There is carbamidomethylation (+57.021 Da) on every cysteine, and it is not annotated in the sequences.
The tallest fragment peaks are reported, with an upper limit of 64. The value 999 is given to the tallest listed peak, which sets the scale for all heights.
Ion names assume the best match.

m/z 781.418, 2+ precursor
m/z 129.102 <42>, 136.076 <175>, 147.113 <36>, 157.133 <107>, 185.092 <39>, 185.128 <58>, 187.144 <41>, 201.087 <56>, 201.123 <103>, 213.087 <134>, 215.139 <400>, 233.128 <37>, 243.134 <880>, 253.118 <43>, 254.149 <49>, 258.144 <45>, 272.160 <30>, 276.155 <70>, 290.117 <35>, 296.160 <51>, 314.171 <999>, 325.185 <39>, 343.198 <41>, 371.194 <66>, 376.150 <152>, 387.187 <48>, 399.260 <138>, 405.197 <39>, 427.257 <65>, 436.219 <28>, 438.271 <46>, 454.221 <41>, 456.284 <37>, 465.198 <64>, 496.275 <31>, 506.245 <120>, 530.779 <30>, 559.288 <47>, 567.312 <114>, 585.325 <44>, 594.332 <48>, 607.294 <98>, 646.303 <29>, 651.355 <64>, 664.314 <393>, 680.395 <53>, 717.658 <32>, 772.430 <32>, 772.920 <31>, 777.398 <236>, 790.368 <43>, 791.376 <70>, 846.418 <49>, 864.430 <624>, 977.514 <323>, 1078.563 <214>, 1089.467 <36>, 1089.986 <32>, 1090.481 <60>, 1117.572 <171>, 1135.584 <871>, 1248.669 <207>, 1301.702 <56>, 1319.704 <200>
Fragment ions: 147.113 [y1 +K]; 276.155 [y2 +E]; 405.197 [y3 +E]; 506.245 [y4 +T]; 607.294 [y5 +T]; 664.314 [y6 +G]; 777.398 [y7 +L]; 864.430 [y8 +S]; 977.514 [y9 +L]; 1078.563 [y10 +T]; 1135.584 [y11 +G]; 1248.669 [y12 +L]; 1319.704 [y13 +A]; 243.134 [b2 +LE]; 314.171 [b3 +A]; 427.257 [b4 +L]; 585.325 [b6 +GT]; 129.102 [y1-H2O]; 258.144 [y2-H2O]; 387.187 [y3-H2O]; 646.303 [y6-H2O]; 846.418 [y8-H2O]; 530.779 [y10-H2O^2+]; 1117.572 [y11-H2O]; 559.288 [y11-H2O^2+]; 1301.702 [y13-H2O]; 651.355 [y13-H2O^2+]; 296.160 [b3-H2O]; 567.312 [b6-H2O]; 680.395 [b7-H2O]; 215.139 [a2]; 399.260 [a4]; 157.133 [int(AL-CO)]; 185.128 [int(AL)]; 201.087 [int(EA)]; 201.123 [int(LS)]; 254.149 [int(LGT-H2O)]; 272.160 [int(LGT)]; 343.198 [int(ALGT)]; 371.194 [int(EALG)]
Leading candidate: LEALGTLSLGTTEEK (almost certain, 99%)
Modified residues: none; Molecular formula: C67H116N16O26; Explained intensity: 85%; Backbone bonds with an ion: 13 of 14; Protein match: NCK-interacting protein with SH3 domain (NCKIPSD, Q9NZQ3); Location: 287-301; Species: Homo sapiens; Observed mass: 1560.821 Da; Order not fixed by the main ion series: L1-E2

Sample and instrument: Origin (species): Homo sapiens. The experiment used HCD for fragmentation.